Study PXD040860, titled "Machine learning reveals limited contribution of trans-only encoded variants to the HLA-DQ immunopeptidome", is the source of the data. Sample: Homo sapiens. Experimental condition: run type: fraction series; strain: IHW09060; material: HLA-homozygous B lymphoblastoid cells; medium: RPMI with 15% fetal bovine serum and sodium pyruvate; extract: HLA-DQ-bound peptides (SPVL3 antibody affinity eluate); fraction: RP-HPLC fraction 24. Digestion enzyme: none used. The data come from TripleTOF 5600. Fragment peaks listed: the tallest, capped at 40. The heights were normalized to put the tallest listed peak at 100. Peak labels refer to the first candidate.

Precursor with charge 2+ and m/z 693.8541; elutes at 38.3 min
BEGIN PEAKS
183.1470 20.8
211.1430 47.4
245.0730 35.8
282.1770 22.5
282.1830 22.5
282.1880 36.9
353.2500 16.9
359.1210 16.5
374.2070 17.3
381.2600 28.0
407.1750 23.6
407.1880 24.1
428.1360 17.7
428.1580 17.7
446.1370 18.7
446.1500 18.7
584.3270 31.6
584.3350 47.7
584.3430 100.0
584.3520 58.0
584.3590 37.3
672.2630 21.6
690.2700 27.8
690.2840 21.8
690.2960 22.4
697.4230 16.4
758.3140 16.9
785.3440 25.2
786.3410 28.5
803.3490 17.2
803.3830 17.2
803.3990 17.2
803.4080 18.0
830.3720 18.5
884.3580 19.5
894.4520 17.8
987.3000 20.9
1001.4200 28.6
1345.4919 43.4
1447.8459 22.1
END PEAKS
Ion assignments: 245.0730 b2, 282.1830 internal PIA, 359.1210 b3, 374.2070 y5, 428.1360 b4-18, 446.1500 b4, 584.3430 y7, 672.2630 b6-18, 690.2700 b6, 697.4230 y8, 785.3440 b7-18, 786.3410 b7-17, 803.3490 b7
Candidate peptides:
1. DENSMLIPIAVGGA, probability 90%
Modified residues: none
Calculated mass: 1385.6861 Da
Backbone bonds with an ion: 6 of 13
Species: Homo sapiens
Stretches of unproven order: D1-E2, M5-L6, P8-I9, A10-A14